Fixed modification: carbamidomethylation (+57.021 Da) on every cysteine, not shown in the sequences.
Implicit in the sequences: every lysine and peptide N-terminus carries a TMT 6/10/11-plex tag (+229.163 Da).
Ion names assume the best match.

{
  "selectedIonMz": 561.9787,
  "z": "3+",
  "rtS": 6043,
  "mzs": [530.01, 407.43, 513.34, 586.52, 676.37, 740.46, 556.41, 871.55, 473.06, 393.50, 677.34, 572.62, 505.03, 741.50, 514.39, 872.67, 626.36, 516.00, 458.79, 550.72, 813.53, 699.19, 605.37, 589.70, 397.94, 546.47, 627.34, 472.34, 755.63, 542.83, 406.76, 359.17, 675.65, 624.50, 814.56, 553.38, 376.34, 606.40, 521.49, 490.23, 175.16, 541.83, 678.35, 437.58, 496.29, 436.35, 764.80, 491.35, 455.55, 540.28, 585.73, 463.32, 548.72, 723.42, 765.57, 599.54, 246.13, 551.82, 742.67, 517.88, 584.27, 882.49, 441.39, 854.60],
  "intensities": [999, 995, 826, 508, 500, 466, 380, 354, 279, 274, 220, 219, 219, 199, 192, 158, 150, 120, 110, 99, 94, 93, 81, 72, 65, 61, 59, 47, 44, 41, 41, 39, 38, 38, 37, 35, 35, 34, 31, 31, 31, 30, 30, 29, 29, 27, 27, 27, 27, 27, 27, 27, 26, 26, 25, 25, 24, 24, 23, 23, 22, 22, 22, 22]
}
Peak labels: {"y1": 175.16, "b1": 359.17, "b5++": 407.43, "y7++": 436.35, "b6++": 473.06, "y8++": 505.03, "y4": 513.34, "y4 M+1": 514.39, "b7++": 530.01, "y9++": 540.28, "b8++": 586.52, "b3": 605.37, "b3 M+1": 606.40, "y5": 626.36, "y5 M+1": 627.34, "b4": 676.37, "b4 M+1": 677.34, "b10++": 699.19, "y6": 740.46, "y6 M+1": 741.50, "b5": 813.53, "b5 M+1": 814.56, "y7": 871.55, "y7 M+1": 872.67}
Likeliest peptide: EVFAHMNIPQIR
Probability: 99%
Modified residues: only the fixed ones
Precursor error: +0.8 ppm
Matched intensity: 74%
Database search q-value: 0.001
Protein: dihydropyrimidine dehydrogenase (NADP(+)) (PAPYR_2780, A0ABQ8UP25)
Residues: 160-171
Organism: Paratrimastix pyriformis
Cleavage: one end was not made by the enzyme
Order not shown by the fragments: V2-F3, P9-Q10

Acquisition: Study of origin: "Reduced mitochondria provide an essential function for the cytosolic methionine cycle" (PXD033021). Origin (species): Paratrimastix pyriformis. Sample details: material: cells; tmt channels: differential centrifugation subcellular fractions (LOPIT). Proteins were subjected to digestion with trypsin. The mass spectrometer used was Orbitrap Fusion, with CID as the fragmentation method. Fragment masses are of low resolution, good to about 0.5 m/z.